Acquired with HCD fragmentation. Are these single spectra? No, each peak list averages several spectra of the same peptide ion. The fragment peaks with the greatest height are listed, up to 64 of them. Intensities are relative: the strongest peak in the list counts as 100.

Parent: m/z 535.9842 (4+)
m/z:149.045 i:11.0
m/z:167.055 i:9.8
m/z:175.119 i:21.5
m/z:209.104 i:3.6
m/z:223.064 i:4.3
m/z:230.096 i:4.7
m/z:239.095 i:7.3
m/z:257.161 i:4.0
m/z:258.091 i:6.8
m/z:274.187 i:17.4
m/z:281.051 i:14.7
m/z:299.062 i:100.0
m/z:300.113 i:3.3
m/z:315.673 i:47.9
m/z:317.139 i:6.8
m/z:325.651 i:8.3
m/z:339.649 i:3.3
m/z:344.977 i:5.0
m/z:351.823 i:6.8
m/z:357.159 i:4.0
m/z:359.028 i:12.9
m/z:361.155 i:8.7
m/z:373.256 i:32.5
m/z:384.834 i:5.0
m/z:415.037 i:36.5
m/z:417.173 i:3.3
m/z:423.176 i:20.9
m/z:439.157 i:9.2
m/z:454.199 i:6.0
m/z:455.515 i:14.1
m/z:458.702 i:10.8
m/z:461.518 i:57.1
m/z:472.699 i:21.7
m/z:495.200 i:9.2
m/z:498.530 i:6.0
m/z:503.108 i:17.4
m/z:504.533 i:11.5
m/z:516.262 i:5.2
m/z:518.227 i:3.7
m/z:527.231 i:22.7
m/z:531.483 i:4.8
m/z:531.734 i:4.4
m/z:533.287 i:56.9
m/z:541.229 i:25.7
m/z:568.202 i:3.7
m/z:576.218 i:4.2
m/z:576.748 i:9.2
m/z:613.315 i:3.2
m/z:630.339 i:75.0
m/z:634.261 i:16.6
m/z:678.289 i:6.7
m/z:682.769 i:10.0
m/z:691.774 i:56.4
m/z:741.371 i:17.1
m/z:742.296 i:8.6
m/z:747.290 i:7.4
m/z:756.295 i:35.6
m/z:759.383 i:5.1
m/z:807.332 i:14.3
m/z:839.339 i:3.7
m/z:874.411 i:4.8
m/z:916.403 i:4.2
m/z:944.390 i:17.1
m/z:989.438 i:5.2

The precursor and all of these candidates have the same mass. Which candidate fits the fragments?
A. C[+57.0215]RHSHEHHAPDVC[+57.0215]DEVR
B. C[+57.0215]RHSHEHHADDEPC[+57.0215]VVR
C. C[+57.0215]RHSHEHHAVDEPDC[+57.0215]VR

B.

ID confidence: 99%
Identified fragments:
mz,ion
630.339,y5+
461.518,b11+++
533.287,y4+
691.774,b11++
315.673,y5++
756.295,b12++
373.256,y3+
541.229,b4+
472.699,b7++
175.119,y1+
423.176,b10+++
274.187,y2+
741.371,y6-H2O+
944.390,b7+
634.261,b10++
807.332,b6+
504.533,b12+++
682.769,b11-H2O++
439.157,int HADD
576.748,b9++
361.155,b8+++
747.290,b12-H2O++
258.091,int PC[+57.0215]
317.139,b2+
678.289,b5+
454.199,b3+
989.438,y8+
516.262,y4-NH3+
759.383,y6+
384.834,b9+++
531.483,parent-H2O++++
874.411,y7+
230.096,int PC[+57.0215]-CO
531.734,parent-H2O++++ iso1
916.403,a7+
257.161,y2-NH3+
357.159,int PC[+57.0215]V
209.104,int HA
339.649,b5++
300.113,b2-NH3+
613.315,y5-NH3+